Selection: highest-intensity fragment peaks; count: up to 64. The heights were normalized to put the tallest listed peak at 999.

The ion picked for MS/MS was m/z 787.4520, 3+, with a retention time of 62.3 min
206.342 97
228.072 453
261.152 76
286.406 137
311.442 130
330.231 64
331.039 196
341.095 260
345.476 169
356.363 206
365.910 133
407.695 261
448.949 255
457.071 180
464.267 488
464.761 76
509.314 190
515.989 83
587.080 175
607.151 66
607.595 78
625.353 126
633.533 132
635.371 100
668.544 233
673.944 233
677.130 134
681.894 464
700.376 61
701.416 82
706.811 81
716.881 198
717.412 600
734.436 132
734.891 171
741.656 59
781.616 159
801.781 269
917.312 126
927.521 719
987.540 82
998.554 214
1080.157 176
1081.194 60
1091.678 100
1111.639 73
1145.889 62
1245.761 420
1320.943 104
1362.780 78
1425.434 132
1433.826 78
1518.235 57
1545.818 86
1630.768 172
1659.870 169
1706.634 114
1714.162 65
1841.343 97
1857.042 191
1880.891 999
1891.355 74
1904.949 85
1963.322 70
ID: PIDPLVVTSLDVIAPSDAGIVIR [tentative, 60%]; else something unlisted [tentative, 40%]
Measured neutral mass: 2359.334 Da
Fragment annotation: 464.267 is y9^2+, 635.371 is b6, 734.436 is b7, 927.521 is y9, 998.554 is y10, 1111.639 is y11, 1362.780 is b13, 1433.826 is b14

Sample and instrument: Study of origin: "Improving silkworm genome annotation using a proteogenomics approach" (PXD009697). Species sampled: Bombyx mori. Proteolysis: trypsin. The peptides were measured on LTQ Orbitrap.